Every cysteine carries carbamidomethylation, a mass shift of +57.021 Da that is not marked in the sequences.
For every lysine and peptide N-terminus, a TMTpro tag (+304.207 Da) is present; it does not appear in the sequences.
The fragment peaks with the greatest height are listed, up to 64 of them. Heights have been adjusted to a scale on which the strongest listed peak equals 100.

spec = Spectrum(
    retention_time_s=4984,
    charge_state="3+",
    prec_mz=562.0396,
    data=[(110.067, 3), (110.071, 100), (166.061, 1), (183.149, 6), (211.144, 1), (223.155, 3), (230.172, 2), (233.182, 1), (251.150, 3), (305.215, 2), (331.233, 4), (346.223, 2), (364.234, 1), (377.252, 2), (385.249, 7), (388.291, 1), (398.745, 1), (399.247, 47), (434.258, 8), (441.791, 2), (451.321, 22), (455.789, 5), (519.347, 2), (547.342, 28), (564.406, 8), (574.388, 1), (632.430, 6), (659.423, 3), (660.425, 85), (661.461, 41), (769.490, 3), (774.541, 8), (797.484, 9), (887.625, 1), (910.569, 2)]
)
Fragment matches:
m/z 451.32: y1 +K
m/z 564.41: y2 +I
m/z 661.46: y3 +P
m/z 331.23: y3(2+)
m/z 774.54: y4 +L
m/z 887.63: y5 +L
m/z 434.26: b1 +E
m/z 547.34: b2 +L
m/z 660.43: b3 +I
m/z 797.48: b4 +H
m/z 399.25: b4(2+)
m/z 910.57: b5 +L
m/z 455.79: b5(2+)
m/z 519.35: a2
m/z 632.43: a3
m/z 769.49: a4
m/z 183.15: LP-28 internal
m/z 211.14: LP internal
m/z 223.16: IH-28 internal
m/z 251.15: IH internal
m/z 364.23: LIH internal
m/z 110.07: imm H
m/z 305.22: tag ion
ID: ELIHLLPIK
Confidence: almost certain
Chemical formula: C68[13C]14H140N14[15N]4O18
Bonds covered: 8 of 8
From protein: Nucleolar complex protein 3 homolog (NOC3L, Q8WTT2)
Location: 148-156

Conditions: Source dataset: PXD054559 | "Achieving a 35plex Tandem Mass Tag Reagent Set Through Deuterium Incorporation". This one is from Homo sapiens. Recorded for this sample: material: cells. The protease here was trypsin. Fragmentation mode: HCD.